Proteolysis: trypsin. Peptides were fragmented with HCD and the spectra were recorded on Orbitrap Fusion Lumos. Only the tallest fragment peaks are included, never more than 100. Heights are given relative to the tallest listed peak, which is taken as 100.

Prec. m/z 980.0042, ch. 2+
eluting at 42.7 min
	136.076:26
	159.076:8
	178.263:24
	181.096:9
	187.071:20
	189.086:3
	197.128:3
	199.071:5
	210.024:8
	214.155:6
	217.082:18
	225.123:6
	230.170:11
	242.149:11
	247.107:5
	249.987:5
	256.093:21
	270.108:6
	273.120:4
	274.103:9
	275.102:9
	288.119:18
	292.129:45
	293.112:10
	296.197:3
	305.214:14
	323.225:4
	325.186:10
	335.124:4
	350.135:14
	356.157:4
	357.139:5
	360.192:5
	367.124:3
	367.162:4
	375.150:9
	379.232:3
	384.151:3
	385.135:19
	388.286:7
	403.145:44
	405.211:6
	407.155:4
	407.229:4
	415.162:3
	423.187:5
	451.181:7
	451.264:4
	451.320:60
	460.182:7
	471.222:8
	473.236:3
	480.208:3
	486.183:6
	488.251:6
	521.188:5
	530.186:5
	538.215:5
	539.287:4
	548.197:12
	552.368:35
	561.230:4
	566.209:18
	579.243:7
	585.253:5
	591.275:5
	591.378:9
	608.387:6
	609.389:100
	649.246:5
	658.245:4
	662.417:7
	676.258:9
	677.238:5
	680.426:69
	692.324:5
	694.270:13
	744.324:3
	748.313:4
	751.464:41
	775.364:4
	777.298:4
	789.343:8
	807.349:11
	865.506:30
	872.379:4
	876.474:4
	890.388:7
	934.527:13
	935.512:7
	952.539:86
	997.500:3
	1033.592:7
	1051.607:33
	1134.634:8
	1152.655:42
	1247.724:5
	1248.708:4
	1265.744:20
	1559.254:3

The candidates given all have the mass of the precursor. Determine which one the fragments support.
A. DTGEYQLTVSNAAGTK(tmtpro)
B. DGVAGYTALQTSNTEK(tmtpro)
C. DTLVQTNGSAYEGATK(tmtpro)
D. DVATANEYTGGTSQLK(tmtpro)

A.

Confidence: very high
Fragment annotation: 136.08: imm Y | 159.08: internal-TG | 187.07: internal-GE | 189.09: a2 | 199.07: b2-H2O | 214.16: internal-QL-CO | 217.08: b2 | 242.15: internal-QL | 256.09: b3-H2O | 270.11: internal-TGE-H2O | 273.12: internal-SNA | 274.10: b3 | 275.10: internal-EY-H2O | 288.12: internal-TGE | 292.13: internal-YQ | 293.11: internal-EY | 305.21: whole tag | 350.14: internal-GEY | 375.15: a4 | 385.14: b4-H2O | 403.15: b4 | 405.21: internal-YQL | 451.18: internal-TGEY | 451.32: y1 | 538.22: a5 | 548.20: b5-H2O | 552.37: y2 | 566.21: b5 | 591.38: y3-H2O | 609.39: y3 | 662.42: y4-H2O | 676.26: b6-H2O | 677.24: b6-NH3 | 680.43: y4 | 694.27: b6 | 751.46: y5 | 789.34: b7-H2O | 807.35: b7 | 865.51: y6 | 890.39: b8-H2O | 934.53: y7-H2O | 935.51: y7-NH3 | 952.54: y7 | 1033.59: y8-H2O | 1051.61: y8 | 1134.63: y9-H2O | 1152.66: y9 | 1247.72: y10-H2O | 1248.71: y10-NH3 | 1265.74: y10